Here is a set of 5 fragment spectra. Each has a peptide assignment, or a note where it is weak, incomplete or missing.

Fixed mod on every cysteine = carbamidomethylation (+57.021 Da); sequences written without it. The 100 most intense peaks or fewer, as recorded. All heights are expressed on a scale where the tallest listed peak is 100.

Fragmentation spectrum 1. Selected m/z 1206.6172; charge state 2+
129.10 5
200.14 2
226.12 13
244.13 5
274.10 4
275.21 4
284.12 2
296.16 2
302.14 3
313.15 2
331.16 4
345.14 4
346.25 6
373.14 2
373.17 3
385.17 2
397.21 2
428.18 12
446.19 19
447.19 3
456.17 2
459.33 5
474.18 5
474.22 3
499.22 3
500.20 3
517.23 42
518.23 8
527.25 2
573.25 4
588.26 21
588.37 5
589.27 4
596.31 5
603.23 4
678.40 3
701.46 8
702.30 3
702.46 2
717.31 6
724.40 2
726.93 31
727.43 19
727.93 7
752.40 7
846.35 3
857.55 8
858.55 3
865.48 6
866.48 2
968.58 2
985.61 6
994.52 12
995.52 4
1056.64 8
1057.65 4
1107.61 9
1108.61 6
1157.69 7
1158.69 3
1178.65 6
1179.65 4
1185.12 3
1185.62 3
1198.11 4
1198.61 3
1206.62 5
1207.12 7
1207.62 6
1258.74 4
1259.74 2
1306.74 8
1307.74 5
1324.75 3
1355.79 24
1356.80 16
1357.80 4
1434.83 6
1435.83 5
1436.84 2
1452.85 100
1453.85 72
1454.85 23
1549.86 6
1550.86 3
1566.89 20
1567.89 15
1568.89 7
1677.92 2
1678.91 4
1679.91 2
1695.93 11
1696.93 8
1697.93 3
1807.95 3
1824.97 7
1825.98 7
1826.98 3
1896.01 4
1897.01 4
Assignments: y2 at 275.21 | y3 at 346.25 | y4 at 459.33 | y5 at 588.37 | y6 at 701.46 | y8 at 857.55 | y9 at 985.61 | y10 at 1056.64 | y11 at 1157.69 | y12 at 1258.74 | y13 at 1355.79 | y13++ at 678.40 | y14 at 1452.85 | y14++ at 726.93 | y15 at 1566.89 | y16 at 1695.93 | y17 at 1824.97 | y18 at 1896.01 | y1-H2O at 129.10 | y9-NH3 at 968.58 | y14-H2O at 1434.83 | y15-NH3 at 1549.86 | y16-H2O at 1677.92 | y16-NH3 at 1678.91 | y17-NH3 at 1807.95 | internal AK at 200.14 | internal SDA at 274.10 | internal VSD-H2O at 284.12 | internal PPT at 296.16 | internal VSD at 302.14 | internal SDAA at 345.14 | internal EEN at 373.14 | internal VSDA at 373.17 | internal PPTT at 397.21 | internal PPTTAQ at 596.31 | y6 iso1 at 702.46 | y14++ iso1 at 727.43 | y14++ iso2 at 727.93 | y8 iso1 at 858.55 | y10 iso1 at 1057.65 | y11 iso1 at 1158.69 | y12 iso1 at 1259.74 | y13 iso1 at 1356.80 | y13 iso2 at 1357.80 | y14-H2O iso1 at 1435.83 | y14-H2O iso2 at 1436.84 | y14 iso1 at 1453.85 | y14 iso2 at 1454.85 | y15-NH3 iso1 at 1550.86 | y15 iso1 at 1567.89 | y15 iso2 at 1568.89 | y16-NH3 iso1 at 1679.91 | y16 iso1 at 1696.93 | y16 iso2 at 1697.93 | y17 iso1 at 1825.98 | y17 iso2 at 1826.98 | y18 iso1 at 1897.01
ID: [Acetyl]-TVSDAAEENPPTTAQGVLEIAKK selected as M+1
Confidence: 99%
Explained intensity: 66%
Cleavages seen: 16 of 22

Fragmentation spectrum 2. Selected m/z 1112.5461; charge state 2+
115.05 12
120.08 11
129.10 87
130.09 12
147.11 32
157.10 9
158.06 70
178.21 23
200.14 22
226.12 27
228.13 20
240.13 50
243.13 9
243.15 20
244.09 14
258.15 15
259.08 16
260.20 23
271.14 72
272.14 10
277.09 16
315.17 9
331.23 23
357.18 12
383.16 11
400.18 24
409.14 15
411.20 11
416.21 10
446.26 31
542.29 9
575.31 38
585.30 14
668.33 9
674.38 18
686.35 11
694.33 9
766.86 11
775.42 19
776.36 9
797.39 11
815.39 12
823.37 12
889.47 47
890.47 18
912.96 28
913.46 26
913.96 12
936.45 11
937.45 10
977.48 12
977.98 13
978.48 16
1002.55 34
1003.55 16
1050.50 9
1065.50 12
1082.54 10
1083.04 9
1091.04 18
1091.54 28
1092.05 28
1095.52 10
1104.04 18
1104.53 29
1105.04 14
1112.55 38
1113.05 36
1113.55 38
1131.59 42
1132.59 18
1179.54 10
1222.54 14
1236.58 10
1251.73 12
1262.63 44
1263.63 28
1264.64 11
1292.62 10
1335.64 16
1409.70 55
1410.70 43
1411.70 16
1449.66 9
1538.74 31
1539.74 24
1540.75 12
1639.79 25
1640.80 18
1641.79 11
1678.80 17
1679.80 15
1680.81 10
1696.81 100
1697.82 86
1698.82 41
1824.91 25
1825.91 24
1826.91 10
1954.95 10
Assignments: y1 at 147.11 | y2 at 260.20 | y3 at 331.23 | y4 at 446.26 | y5 at 575.31 | y6 at 674.38 | y7 at 775.42 | y8 at 889.47 | y9 at 1002.55 | y10 at 1131.59 | y11 at 1262.63 | y12 at 1409.70 | y13 at 1538.74 | y14 at 1639.79 | y15 at 1696.81 | y16 at 1824.91 | y16++ at 912.96 | y17++ at 977.48 | b10 at 1222.54 | b12 at 1449.66 | y1-H2O at 129.10 | y1-NH3 at 130.09 | y15-H2O at 1678.80 | b13-H2O++ at 766.86 | a2 at 243.13 | parent++ at 1112.55 | internal IN-CO at 200.14 | internal IN at 228.13 | internal EK-H2O at 240.13 | internal EK at 258.15 | internal EKG at 315.17 | internal EIN at 357.18 | internal EKGT at 416.21 | imm(F) at 120.08 | y8 iso1 at 890.47 | y16++ iso1 at 913.46 | y16++ iso2 at 913.96 | y17++ iso1 at 977.98 | y17++ iso2 at 978.48 | y9 iso1 at 1003.55 | parent++ iso1 at 1113.05 | parent++ iso2 at 1113.55 | y10 iso1 at 1132.59 | y11 iso1 at 1263.63 | y11 iso2 at 1264.64 | y12 iso1 at 1410.70 | y12 iso2 at 1411.70 | y13 iso1 at 1539.74 | y13 iso2 at 1540.75 | y14 iso1 at 1640.80 | y14 iso2 at 1641.79 | y15-H2O iso1 at 1679.80 | y15-H2O iso2 at 1680.81 | y15 iso1 at 1697.82 | y15 iso2 at 1698.82 | y16 iso1 at 1825.91 | y16 iso2 at 1826.91
ID: [Acetyl]-N[Deamidated]IEKGTEFMEINTVEDAIK
Confidence: 90%
Error: +7.2 ppm
Explained intensity: 68%
Cleavages seen: 17 of 18

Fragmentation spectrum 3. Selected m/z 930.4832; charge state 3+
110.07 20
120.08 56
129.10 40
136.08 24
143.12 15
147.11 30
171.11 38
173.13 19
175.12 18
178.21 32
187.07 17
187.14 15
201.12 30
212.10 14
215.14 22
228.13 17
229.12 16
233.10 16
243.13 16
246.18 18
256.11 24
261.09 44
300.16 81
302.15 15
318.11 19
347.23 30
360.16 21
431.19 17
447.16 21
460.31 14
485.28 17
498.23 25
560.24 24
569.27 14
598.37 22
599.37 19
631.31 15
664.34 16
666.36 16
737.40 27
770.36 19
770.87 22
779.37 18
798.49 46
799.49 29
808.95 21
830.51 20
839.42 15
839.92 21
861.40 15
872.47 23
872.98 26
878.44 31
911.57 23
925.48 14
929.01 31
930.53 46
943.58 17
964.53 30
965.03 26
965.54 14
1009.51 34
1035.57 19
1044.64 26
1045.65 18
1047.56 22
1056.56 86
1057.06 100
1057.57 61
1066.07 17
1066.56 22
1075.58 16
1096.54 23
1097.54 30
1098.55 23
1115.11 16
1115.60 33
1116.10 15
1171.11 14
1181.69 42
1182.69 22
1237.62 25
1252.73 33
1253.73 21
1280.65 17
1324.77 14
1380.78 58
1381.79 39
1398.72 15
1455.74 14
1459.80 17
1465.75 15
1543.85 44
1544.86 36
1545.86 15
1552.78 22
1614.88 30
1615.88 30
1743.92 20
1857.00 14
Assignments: y1 at 147.11 | y2 at 246.18 | y3 at 347.23 | y4 at 460.31 | y7 at 830.51 | y8 at 943.58 | y9 at 1044.64 | y10 at 1181.69 | y11 at 1252.73 | y13 at 1380.78 | y14 at 1543.85 | y15 at 1614.88 | y16 at 1743.92 | y16++ at 872.47 | y17 at 1857.00 | y18++ at 964.53 | y20++ at 1115.11 | b2 at 171.11 | b3 at 300.16 | b4 at 431.19 | b5 at 560.24 | b7 at 861.40 | y1-H2O at 129.10 | y19-H2O++ at 1056.56 | y21-NH3++ at 1171.11 | a2 at 143.12 | internal GEM at 318.11 | internal MEV at 360.16 | internal GEME at 447.16 | imm(H) at 110.07 | imm(Y) at 136.08 | y16++ iso1 at 872.98 | y18++ iso1 at 965.03 | y18++ iso2 at 965.54 | y9 iso1 at 1045.65 | y19-H2O++ iso1 at 1057.06 | y19-H2O++ iso2 at 1057.57 | y20++ iso1 at 1115.60 | y20++ iso2 at 1116.10 | y10 iso1 at 1182.69 | y11 iso1 at 1253.73 | y13 iso1 at 1381.79 | y14 iso1 at 1544.86 | y14 iso2 at 1545.86 | y15 iso1 at 1615.88
ID: LGEMEVW[Oxidation]ALEAYGAAHTLQELLTVK selected as M+1
Confidence: 98%
Explained intensity: 53%
Cleavages seen: 19 of 24

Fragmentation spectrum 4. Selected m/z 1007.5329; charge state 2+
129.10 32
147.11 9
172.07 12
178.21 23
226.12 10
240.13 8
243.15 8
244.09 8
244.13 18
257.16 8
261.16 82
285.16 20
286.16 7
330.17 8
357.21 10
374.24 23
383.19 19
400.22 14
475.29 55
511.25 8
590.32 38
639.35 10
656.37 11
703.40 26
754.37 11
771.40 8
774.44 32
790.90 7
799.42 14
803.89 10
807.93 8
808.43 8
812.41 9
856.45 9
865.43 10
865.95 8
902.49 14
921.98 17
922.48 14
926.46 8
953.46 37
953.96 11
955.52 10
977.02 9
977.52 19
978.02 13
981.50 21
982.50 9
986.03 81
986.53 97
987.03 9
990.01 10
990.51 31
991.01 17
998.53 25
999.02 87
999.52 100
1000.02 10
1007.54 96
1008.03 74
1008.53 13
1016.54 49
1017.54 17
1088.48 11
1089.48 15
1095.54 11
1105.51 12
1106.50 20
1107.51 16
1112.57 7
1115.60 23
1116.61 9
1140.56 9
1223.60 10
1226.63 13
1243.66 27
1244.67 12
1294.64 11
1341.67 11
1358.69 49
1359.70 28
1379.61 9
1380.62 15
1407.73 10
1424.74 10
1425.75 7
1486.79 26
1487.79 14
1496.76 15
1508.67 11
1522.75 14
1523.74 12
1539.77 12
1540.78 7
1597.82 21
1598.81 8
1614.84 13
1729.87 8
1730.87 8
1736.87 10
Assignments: no assignments
ID: no peptide assigned

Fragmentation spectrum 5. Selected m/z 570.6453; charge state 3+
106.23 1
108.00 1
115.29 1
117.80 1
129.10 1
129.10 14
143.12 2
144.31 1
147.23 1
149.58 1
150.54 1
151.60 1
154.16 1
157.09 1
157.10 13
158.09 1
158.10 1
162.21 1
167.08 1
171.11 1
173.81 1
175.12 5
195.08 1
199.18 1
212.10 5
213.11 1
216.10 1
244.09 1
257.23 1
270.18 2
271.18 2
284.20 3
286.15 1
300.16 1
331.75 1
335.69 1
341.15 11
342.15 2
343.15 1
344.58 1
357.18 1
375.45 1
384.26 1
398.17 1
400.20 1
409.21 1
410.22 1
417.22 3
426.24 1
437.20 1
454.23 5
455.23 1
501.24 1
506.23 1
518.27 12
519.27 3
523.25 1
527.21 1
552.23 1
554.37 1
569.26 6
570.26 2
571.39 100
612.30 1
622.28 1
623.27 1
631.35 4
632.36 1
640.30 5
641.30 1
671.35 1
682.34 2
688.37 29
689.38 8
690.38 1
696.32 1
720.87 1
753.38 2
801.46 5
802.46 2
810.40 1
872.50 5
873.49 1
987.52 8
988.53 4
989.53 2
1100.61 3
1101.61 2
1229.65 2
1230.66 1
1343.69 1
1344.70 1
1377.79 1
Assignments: y1 at 175.12 | y3 at 417.22 | y4 at 518.27 | y5 at 631.35 | y6 at 688.37 | y7 at 801.46 | y8 at 872.50 | y9 at 987.52 | y10 at 1100.61 | y11 at 1229.65 | y12 at 1343.69 | y13++ at 720.87 | y1-NH3 at 158.09 | y2-NH3 at 286.15 | y3-NH3 at 400.20 | y4-NH3 at 501.24 | y6-NH3 at 671.35 | y6-H2O++ at 335.69 | internal IG-CO at 143.12 | internal IG at 171.11 | internal PN at 212.10 | internal TN at 216.10 | internal NE at 244.09 | internal IGI at 284.20 | internal IDA at 300.16 | internal PNE at 341.15 | internal NEI at 357.18 | internal LPNE at 454.23 | internal PNEID at 569.26 | internal PNEIDA at 640.30 | internal PN iso1 at 213.11 | internal PNE iso1 at 342.15 | internal PNE iso2 at 343.15 | internal LPNE iso1 at 455.23 | y4 iso1 at 519.27 | internal PNEID iso1 at 570.26 | y5 iso1 at 632.36 | internal PNEIDA iso1 at 641.30 | y6 iso1 at 689.38 | y6 iso2 at 690.38 | y7 iso1 at 802.46 | y8 iso1 at 873.49 | y9 iso1 at 988.53 | y9 iso2 at 989.53 | y10 iso1 at 1101.61 | y11 iso1 at 1230.66 | y12 iso1 at 1344.70
ID: [Acetyl]-ILPNEIDAIGITNQR selected as M+1
Confidence: 99%
Explained intensity: 49%
Cleavages seen: 12 of 14

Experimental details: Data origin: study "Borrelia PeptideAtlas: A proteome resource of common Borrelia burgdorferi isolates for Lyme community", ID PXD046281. Sample source (organism): Borreliella burgdorferi. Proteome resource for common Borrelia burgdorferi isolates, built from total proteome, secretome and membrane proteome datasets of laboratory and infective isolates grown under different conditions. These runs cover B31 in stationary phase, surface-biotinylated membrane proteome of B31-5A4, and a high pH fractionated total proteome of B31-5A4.